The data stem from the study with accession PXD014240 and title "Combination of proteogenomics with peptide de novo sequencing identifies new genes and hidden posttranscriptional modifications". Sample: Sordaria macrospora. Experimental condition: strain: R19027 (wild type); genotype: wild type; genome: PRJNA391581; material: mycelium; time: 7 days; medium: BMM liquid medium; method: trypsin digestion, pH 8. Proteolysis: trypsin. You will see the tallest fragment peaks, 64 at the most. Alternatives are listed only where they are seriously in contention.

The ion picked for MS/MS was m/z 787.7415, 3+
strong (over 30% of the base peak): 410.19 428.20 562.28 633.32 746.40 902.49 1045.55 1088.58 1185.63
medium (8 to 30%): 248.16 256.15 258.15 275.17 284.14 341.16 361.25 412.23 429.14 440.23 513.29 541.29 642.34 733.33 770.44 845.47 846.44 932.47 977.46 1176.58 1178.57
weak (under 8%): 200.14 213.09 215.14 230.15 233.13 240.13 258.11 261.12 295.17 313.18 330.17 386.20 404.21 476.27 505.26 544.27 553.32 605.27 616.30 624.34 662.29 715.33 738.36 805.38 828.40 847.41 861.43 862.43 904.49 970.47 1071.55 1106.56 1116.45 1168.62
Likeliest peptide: AKPYTGWGALMPWGVLAGTEQK
Chance of being right: 0.99
Mods: none; Elemental formula: C110H165N27O29S; Intensity explained: 65%; Bond coverage: 14 of 21; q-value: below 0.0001; Protein match: D-serine dehydratase-like domain-containing protein (SMACR_05804, A0A8S8ZMR6); Protein positions: 388-409; Precursor neutral mass: 2360.203 Da
Matched peaks: 200.14 is b2, 233.13 is int(PY-CO), 256.15 is int(PW-CO), 258.15 is y2-NH3, 261.12 is int(PY), 275.17 is y2, 284.14 is int(PW), 341.16 is int(PWG), 386.20 is y3-H2O, 404.21 is y3, 440.23 is int(PWGV), 505.26 is y4, 544.27 is b5-NH3, 553.32 is int(PWGVL), 562.28 is y5, 605.27 is int(PYTGW), 616.30 is y6-NH3, 633.32 is y6, 662.29 is int(PYTGWG), 746.40 is y7, 845.47 is y8, 861.43 is b8, 902.49 is y9, 932.47 is b9, 1045.55 is b10, 1071.55 is y10-NH3, 1088.58 is y10, 1168.62 is y11-NH3, 1176.58 is b11, 1185.63 is y11